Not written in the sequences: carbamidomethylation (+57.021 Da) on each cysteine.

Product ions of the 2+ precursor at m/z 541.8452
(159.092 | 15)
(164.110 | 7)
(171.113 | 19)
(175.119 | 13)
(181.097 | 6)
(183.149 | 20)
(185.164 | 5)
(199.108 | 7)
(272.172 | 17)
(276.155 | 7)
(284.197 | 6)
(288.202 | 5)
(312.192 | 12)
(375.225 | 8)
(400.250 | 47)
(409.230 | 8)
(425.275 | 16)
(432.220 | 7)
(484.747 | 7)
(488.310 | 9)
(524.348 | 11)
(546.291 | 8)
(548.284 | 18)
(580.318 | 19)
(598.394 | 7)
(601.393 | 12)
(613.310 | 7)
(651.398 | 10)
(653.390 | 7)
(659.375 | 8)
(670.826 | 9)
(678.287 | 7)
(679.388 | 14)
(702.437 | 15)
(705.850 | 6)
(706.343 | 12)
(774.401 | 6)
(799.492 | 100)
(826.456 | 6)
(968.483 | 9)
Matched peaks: y2 +EK = 276.155 | y3 +V = 375.225 | y4 +L = 488.310 | y5 +I = 601.393 | y6 +T = 702.437 | y7 +P = 799.492 | y7 2+ = 400.250 | b2 +LG = 171.113 | b3 +I = 284.197 | int(PT-H2O) = 181.097 | int(PT) = 199.108 | int(IPT) = 312.192 | int(IPTI) = 425.275 | int(PTILV) = 524.348 | int(PTILVE) = 653.390
Best hit: LGIPTILVEK [99%]
Mods: none
Molecular formula: C51H91N11O14
Monoisotopic mass: 1081.6747 Da
Intensity explained: 53%
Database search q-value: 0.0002
Species: Aquifex aeolicus

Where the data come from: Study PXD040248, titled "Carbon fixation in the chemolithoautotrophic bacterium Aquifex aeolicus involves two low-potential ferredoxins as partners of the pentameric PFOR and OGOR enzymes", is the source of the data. Organism(s): Aquifex aeolicus. Recorded for this sample: strain: VF5; material: cells; medium: SME mineral medium with thiosulfate under H2/CO2; time: late exponential phase; extract: total protein extract (5% SDS), S-Trap digestion. The proteins were cleaved with trypsin. Instrument used: Q Exactive. Fragmentation used: HCD.